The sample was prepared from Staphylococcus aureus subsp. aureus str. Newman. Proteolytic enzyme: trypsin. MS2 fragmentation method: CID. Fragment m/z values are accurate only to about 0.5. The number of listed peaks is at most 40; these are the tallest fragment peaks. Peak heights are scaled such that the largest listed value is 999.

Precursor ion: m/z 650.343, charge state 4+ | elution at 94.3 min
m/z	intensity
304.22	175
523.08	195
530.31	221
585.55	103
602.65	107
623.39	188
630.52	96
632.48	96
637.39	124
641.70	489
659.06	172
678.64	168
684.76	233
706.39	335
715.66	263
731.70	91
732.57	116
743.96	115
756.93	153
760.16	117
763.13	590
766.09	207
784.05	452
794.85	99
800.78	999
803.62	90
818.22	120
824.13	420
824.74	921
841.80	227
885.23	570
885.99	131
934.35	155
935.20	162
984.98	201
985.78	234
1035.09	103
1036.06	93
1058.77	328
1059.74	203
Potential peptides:
1) KALGIFTVSDHILRDEATTPEER, confident, 99%
Modifications: none | Calculated monoisotopic mass: 2597.3449 Da | Intensity explained: 67% | Cleavages seen: 15 of 22 | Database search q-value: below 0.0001 | Organism: Staphylococcus aureus | Measured neutral mass: 2597.343 Da
Peak assignments:
304.22	175	y2
523.08	195	y13+++
530.31	221	y4
585.55	103	b11++
602.65	107	?
623.39	188	y16+++ or b17+++
630.52	96	b6
632.48	96	?
637.39	124	?
641.70	489	b12++
659.06	172	y11++
678.64	168	?
684.76	233	?
706.39	335	y18+++ or y12-H2O++
715.66	263	y12++
731.70	91	?
732.57	116	y6
743.96	115	y19+++
756.93	153	?
760.16	117	?
763.13	590	y20+++
766.09	207	?
784.05	452	y13++
794.85	99	?
800.78	999	y21+++
803.62	90	y7
818.22	120	?
824.13	420	y22+++
824.74	921	?
841.80	227	y14++
885.23	570	y15++
885.99	131	?
934.35	155	b17++ or y16++
935.20	162	?
984.98	201	y17++ or b18++
985.78	234	?
1035.09	103	b19++
1036.06	93	?
1058.77	328	y18++
1059.74	203	?